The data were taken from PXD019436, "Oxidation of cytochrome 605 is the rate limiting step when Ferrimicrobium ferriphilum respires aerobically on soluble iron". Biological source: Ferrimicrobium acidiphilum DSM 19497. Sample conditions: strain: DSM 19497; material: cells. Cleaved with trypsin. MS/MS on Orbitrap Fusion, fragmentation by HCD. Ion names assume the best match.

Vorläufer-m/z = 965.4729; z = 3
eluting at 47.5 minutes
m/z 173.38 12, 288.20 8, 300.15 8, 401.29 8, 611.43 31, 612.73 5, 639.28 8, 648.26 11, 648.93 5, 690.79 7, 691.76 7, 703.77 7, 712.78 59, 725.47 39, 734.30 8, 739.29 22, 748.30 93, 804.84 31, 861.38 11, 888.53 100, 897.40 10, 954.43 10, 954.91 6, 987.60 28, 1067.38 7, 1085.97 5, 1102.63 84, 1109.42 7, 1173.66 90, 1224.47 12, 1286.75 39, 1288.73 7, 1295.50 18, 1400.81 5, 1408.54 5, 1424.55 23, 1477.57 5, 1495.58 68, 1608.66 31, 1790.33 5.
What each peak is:
m/z 288.20: y2
m/z 401.29: y3
m/z 611.43: y5
m/z 725.47: y6
m/z 888.53: y7
m/z 987.60: y8
m/z 1102.63: y9
m/z 1173.66: y10
m/z 1286.75: y11
m/z 639.28: b6
m/z 1224.47: b11
m/z 612.73: b11++
m/z 1295.50: b12
m/z 648.26: b12++
m/z 1424.55: b13
m/z 712.78: b13++
m/z 1495.58: b14
m/z 748.30: b14++
m/z 1608.66: b15
m/z 804.84: b15++
m/z 861.38: b16++
m/z 954.43: b18++
m/z 703.77: b13-H2O++
m/z 1477.57: b14-H2O
m/z 739.29: b14-H2O++
m/z 300.15: int(LAD)
Putative peptide: DLSDAHPEDEDAEAILADVYNPLILR (very strong)
Formula: C126H196N32O46
Monoisotopic mass: 2893.3981 Da
Intensity explained: 90%
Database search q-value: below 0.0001
Source protein: 1,2-epoxyphenylacetyl-CoA isomerase (paaG1, A0A0D8FU83)
Residues: 76-101
Neutral mass: 2893.397 Da
Order not shown by the fragments: D1-H6, P7-D11, P22-L23, L25-R26